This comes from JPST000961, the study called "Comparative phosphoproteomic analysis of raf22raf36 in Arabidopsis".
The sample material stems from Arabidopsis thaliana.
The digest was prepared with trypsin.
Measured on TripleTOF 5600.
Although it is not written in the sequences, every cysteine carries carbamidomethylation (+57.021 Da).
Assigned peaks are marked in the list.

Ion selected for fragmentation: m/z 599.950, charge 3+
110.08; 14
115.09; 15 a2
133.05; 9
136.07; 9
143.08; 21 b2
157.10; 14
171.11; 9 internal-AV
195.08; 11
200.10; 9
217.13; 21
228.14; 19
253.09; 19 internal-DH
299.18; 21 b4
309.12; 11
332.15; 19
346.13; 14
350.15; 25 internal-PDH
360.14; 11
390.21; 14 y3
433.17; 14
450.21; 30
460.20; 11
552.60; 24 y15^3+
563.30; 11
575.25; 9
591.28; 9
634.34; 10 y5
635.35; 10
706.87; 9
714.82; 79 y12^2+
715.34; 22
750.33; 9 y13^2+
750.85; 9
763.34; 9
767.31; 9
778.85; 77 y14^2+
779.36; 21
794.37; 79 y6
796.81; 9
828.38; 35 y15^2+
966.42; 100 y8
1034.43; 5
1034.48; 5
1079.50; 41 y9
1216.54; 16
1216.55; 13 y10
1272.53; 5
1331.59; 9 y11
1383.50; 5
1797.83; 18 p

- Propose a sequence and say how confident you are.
  AAVGAPDHLGDCPFSQR
Confidence in the match: 99%